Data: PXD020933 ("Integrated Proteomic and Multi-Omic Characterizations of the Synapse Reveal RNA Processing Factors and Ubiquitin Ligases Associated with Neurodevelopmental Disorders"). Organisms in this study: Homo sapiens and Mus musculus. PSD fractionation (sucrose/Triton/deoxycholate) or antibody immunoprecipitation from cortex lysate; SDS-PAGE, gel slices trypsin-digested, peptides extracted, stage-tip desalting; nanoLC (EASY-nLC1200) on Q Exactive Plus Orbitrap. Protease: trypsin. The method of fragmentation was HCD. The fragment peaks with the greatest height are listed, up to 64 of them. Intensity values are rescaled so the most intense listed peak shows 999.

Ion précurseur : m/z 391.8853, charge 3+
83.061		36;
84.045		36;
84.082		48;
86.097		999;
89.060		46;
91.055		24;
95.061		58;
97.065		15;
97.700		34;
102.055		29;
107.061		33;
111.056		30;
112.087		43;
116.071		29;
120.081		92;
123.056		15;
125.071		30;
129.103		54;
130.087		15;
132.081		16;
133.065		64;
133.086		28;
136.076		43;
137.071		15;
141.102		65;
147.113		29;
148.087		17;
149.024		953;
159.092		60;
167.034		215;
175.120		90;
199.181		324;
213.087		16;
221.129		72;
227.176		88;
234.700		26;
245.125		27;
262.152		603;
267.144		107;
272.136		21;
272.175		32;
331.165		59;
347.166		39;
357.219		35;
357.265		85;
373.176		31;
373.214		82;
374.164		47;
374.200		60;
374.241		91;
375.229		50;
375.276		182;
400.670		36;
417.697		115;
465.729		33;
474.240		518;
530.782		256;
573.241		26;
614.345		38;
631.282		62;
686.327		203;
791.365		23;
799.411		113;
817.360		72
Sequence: ILLWDRDSR (toss-up, 50%); alternatively LLLWDRDSR (toss-up, 50%)
Measured neutral mass: 1172.634 Da
Matched peaks for the leading candidate: imm(L/I) 86.097; imm(R-NH3) 112.087; imm(W) 159.092; y1+ 175.120; a2+ 199.181; b2+ 227.176; y2-NH3+ 245.125; y2+ 262.152; y4++ 267.144; int. DR 272.136; y6++ 417.697; y7-NH3++ 465.729; y7++ 474.240; y8++ 530.782; int. WDRD 573.241; y5-NH3+ 631.282; y6-NH3+ 817.360